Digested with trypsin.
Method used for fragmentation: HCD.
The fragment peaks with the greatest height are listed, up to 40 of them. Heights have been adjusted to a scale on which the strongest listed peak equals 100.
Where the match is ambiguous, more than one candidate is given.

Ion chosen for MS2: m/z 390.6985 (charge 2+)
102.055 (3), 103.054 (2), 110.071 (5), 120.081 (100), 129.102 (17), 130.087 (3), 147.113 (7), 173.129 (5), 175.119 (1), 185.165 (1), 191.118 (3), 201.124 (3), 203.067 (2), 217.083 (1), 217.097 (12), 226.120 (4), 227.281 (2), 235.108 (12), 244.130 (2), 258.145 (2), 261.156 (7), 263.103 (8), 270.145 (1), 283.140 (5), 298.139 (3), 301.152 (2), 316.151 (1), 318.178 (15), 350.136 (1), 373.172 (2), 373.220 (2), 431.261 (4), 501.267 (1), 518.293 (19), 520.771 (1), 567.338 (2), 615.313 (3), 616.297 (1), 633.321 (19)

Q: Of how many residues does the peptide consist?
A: The peptide is 7 residues long.

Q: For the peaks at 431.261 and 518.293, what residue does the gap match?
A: A gap of 87.032 fits serine (S), residue mass 87.032.

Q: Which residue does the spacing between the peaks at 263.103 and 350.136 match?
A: The gap comes to 87.033. The residue that fits is serine (S), residue mass 87.032.

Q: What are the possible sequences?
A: FDSLGNK - firm

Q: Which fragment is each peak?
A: 120.081 is F immonium; 129.102 is y1-H2O; 130.087 is y1-NH3; 147.113 is y1; 173.129 is internal SL-CO; 201.124 is internal SL; 203.067 is internal DS; 235.108 is a2; 244.130 is y2-NH3; 258.145 is internal SLG; 261.156 is y2; 263.103 is b2; 298.139 is internal DSL-H2O; 301.152 is y3-NH3; 316.151 is internal DSL; 318.178 is y3; 350.136 is b3; 373.172 is internal DSLG; 431.261 is y4; 501.267 is y5-NH3; 518.293 is y5; 615.313 is y6-H2O; 616.297 is y6-NH3; 633.321 is y6

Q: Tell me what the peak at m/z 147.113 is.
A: The ion at m/z 147.113 is y1, corresponding to the last residue (K), charge 1+.

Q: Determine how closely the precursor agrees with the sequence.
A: The theoretical m/z is 390.6980, which gives an error of +1.4 ppm.